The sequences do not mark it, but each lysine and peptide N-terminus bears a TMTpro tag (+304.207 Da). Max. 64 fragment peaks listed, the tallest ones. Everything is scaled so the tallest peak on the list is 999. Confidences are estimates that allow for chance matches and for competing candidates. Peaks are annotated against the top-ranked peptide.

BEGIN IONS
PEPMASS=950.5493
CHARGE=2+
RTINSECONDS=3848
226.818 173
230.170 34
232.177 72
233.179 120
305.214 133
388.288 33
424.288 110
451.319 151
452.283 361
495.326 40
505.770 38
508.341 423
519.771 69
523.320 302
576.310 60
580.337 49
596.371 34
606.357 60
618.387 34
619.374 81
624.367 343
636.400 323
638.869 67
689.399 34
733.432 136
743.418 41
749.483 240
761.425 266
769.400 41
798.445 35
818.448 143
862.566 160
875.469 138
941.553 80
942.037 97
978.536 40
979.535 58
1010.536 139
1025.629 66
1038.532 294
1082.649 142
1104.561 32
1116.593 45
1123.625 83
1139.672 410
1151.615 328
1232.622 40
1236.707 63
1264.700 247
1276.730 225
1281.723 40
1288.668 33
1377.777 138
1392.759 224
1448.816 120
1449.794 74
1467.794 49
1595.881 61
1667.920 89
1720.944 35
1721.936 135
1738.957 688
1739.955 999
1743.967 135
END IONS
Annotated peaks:
mz,ion
451.319,y1
508.341,y2
636.400,y3
749.483,y4
862.566,y5
1025.629,y6
1082.649,y7
1139.672,y8
1276.730,y9
638.869,y9(2+)
1377.777,y10
689.399,y10(2+)
1448.816,y11
452.283,b1
523.320,b2
624.367,b3
761.425,b4
818.448,b5
875.469,b6
1038.532,b7
519.771,b7(2+)
1151.615,b8
576.310,b8(2+)
1264.700,b9
1392.759,b10
618.387,y3-H2O
619.374,y3-NH3
606.357,b3-H2O
743.418,b4-H2O
424.288,a1
495.326,a2
596.371,a3
733.432,a4
1010.536,a7
1123.625,a8
1236.707,a9
941.553,prec-H2O(2+)
942.037,prec-NH3(2+)
305.214,whole tag
Ranking: {"FATHGGYLLQGK": "99%"}
Mods: only the fixed ones
Mass error: -1.2 ppm
Intensity explained: 67%
Cleavages seen: 11 of 11
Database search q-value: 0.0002
Precursor neutral mass: 1899.084 Da
Residues the ladder does not order: none

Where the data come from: The peptides come from proteins digested with trypsin. Measurements were performed with Orbitrap Fusion Lumos as the instrument.